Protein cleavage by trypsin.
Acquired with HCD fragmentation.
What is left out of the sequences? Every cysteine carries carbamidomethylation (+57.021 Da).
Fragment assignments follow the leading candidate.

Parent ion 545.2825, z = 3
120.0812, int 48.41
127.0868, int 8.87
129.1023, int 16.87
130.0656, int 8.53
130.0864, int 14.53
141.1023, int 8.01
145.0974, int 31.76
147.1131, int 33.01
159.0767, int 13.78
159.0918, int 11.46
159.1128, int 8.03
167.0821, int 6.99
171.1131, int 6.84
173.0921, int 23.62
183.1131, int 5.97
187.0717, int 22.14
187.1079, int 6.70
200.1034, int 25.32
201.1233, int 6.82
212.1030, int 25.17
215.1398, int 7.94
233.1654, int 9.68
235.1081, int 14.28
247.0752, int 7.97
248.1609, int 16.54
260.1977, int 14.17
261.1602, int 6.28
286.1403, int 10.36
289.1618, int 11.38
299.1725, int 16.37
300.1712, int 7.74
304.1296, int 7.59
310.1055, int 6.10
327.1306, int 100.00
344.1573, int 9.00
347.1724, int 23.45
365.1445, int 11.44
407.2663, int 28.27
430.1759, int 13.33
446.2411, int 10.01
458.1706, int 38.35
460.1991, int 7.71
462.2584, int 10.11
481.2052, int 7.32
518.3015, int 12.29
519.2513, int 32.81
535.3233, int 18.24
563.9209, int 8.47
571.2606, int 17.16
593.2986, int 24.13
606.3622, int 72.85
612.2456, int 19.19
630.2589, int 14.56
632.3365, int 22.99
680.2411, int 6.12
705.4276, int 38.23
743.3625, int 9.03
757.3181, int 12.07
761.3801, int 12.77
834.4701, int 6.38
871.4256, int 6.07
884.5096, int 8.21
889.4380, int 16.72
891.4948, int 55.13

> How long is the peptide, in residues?
15 residues in total.

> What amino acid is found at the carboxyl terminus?
K (lysine).

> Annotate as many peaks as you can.
m/z 147.1131: y1
m/z 260.1977: y2
m/z 407.2663: y3
m/z 535.3233: y4
m/z 606.3622: y5
m/z 705.4276: y6
m/z 834.4701: y7
m/z 891.4948: y8
m/z 173.0921: b2
m/z 630.2589: b6
m/z 129.1023: y1-H2O
m/z 130.0864: y1-NH3
m/z 518.3015: y4-NH3
m/z 481.2052: b5-H2O
m/z 612.2456: b6-H2O
m/z 145.0974: a2
m/z 286.1403: internal-GEV
m/z 299.1725: internal-VAQ
m/z 327.1306: internal-PND
m/z 347.1724: internal-AQF
m/z 446.2411: internal-VAQF
m/z 458.1706: internal-PNDM
m/z 120.0812: imm. F

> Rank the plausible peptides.
ATPNDMIGEVAQFIK (prob. 0.99)

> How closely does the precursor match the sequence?
Theoretical m/z 545.2800; mass error +4.6 ppm.

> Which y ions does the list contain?
y1, y2, y3, y4, y5, y6, y7 and y8.

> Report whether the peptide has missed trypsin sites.
No missed sites.